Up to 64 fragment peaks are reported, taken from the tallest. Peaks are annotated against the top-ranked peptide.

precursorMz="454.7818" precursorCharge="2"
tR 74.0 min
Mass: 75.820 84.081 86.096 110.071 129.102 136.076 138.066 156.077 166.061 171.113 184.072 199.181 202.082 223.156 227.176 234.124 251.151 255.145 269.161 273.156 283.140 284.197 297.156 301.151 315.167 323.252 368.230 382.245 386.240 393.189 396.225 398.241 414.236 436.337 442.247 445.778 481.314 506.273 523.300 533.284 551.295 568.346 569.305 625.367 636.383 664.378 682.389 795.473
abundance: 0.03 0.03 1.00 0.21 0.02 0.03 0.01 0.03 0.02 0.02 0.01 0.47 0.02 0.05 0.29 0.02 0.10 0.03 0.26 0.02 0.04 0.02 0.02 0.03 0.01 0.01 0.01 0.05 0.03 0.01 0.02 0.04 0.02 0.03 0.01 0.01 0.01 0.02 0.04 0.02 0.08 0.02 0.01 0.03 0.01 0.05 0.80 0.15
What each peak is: 86.096 = imm L/I; 682.389 = y7; 199.181 = a2; 227.176 = b2; 269.161 = y2; 110.071 = imm H; 795.473 = y8; 251.151 = y2-18; 382.245 = y3; 664.378 = y7-18; 398.241 = y8^2; 625.367 = y6; 301.151 = int. GGSV; 202.082 = int. GGS; 284.197 = b3; 171.113 = int. LG; 568.346 = y5; 481.314 = y4; 184.072 = int. GGS-18; 315.167 = int. LGGS; 445.778 = parent-18^2
Best match: ILGGSVLHL
Probability correct: 0.99
Modified residues: none | Formula: C42H73N11O11 | Error: -0.1 ppm | Matched intensity: 85% | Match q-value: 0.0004 | Organism: Homo sapiens

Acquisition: The origin of the sample is Homo sapiens. Sample conditions: run type: fraction series; strain: SK-N-MC expressing HLA-A*02:01; material: cells; health: Ewing sarcoma; treatment: interferon gamma; dose: 100 IU/mL; time: 24 h; extract: HLA class I peptides (bb7.2 immunoprecipitation); fraction: 7. Peptides analyzed as is, no protease digest. Spectra were acquired by HCD fragmentation; the instrument was Orbitrap Fusion.